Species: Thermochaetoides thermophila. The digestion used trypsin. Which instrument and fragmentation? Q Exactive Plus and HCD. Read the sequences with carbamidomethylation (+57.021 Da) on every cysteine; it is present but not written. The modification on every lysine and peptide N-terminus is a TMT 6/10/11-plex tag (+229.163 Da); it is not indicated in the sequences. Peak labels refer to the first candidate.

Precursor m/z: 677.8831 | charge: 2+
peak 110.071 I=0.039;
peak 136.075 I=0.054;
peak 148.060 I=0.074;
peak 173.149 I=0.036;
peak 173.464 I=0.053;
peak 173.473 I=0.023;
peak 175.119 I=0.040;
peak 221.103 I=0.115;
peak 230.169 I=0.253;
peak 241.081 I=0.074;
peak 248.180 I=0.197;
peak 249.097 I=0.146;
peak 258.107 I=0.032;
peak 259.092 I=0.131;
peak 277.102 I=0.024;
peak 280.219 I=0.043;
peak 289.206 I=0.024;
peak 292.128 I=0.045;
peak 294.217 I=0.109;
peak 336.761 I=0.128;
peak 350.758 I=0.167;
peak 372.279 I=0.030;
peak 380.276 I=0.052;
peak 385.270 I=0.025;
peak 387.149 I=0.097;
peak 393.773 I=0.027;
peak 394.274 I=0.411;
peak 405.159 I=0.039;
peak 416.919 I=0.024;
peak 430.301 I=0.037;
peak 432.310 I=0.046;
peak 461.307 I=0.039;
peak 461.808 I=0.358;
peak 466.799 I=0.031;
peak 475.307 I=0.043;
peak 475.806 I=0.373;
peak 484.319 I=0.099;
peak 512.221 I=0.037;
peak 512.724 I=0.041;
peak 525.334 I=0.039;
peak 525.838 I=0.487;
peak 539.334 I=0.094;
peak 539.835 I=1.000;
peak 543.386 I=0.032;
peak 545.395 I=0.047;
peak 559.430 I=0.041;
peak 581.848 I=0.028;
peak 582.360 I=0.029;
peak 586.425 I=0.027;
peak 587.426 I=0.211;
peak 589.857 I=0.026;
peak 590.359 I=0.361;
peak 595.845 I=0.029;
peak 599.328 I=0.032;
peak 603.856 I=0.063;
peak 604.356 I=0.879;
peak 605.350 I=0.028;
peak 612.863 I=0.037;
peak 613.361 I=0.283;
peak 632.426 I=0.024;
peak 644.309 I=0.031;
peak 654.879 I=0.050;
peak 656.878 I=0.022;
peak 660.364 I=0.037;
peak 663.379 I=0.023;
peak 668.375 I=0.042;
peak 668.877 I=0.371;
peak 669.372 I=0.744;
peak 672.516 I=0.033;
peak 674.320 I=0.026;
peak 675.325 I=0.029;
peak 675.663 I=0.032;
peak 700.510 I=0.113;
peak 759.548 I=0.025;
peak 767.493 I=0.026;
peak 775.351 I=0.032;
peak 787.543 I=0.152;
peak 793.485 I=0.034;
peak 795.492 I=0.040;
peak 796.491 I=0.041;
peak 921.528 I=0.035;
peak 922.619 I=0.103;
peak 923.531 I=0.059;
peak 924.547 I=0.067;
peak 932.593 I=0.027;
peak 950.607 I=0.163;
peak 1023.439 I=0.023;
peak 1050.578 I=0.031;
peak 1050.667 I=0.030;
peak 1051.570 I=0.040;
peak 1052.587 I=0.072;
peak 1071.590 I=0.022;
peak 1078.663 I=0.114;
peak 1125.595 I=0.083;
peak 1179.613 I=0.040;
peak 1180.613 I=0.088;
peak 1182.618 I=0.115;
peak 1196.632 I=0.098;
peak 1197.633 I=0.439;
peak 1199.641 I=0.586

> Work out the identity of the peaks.
y1 = 148.060, y2 = 277.102, y3 = 405.159, b1 = 587.426, b2 = 700.510, b3 = 787.543, b4 = 950.607, b4(2+) = 475.806, b5 = 1078.663, b5(2+) = 539.835, b6(2+) = 604.356, y2-H2O = 259.092, y3-H2O = 387.149, b4-H2O = 932.593, b4-H2O(2+) = 466.799, b6-NH3(2+) = 595.845, a1 = 559.430, a2 = 672.516, a3 = 759.548, a5 = 1050.667, p-H2O(2+) = 668.877, p-NH3(2+) = 669.372, internal QE = 258.107, internal YQ = 292.128, immonium Y = 136.075, whole tag = 230.169

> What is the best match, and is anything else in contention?
KISYQEE (near certain)

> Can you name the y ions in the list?
y1, y2 and y3.

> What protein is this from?
Uncharacterized protein (CTHT_0011900, G0S106, Chaetomium thermophilum), residues 1044 to 1050.

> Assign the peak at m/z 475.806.
m/z 475.806 is labelled b4(2+), which refers to the first 4 residues (KISY), charge 2+.

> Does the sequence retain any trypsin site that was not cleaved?
The peptide has 1, after K1.